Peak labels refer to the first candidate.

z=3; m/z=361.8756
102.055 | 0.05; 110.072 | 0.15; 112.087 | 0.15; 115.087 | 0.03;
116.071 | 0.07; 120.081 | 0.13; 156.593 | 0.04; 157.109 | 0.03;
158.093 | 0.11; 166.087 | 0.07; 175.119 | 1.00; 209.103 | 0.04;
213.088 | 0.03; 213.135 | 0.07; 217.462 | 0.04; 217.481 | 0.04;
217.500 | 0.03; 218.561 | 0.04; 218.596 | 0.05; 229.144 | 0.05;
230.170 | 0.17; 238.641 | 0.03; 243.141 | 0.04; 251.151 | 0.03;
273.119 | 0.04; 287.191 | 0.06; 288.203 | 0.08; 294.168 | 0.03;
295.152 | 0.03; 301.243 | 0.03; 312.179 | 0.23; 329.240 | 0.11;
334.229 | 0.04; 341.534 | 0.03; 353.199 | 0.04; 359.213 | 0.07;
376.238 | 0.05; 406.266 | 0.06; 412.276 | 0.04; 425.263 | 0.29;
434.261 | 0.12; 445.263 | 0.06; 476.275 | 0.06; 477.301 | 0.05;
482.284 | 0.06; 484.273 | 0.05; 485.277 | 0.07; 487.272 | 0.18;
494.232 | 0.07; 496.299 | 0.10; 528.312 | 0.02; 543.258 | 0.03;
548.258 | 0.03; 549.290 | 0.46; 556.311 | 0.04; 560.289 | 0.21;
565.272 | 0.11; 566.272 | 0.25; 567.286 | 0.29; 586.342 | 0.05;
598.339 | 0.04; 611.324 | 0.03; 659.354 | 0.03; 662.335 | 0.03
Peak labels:
m/z 175.12: y1
m/z 425.26: y3
m/z 312.18: y2
m/z 560.29: b3
m/z 230.17: whole tag
m/z 110.07: imm(H)
m/z 112.09: imm(R-NH3)
m/z 158.09: y1-NH3
m/z 213.14: y3++
m/z 445.26: b2
m/z 156.59: y2++
m/z 157.11: y1-H2O
m/z 294.17: y2-H2O
m/z 543.26: b3-NH3
m/z 295.15: y2-NH3
m/z 659.35: b4
Rank 1: [+229.1629]-SQDVLHR (0.95)
Elemental formula: C43[13C]4H79N14[15N]O14; Theoretical neutral mass: 1082.6035 Da; Bonds covered: 5 of 6; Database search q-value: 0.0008; Taxon: Rattus norvegicus; Measured neutral mass: 1082.605 Da; Order not shown by the fragments: S1-Q2

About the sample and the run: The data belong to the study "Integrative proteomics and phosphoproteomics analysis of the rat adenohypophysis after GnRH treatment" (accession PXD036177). Sample species: Rattus norvegicus. Conditions of this sample: material: adenohypophysis; multiplexed conditions: negative control and GnRH (gonadorelin) treated. Peptides were produced with trypsin as the protease. Instrument and fragmentation method: Q Exactive HF, HCD.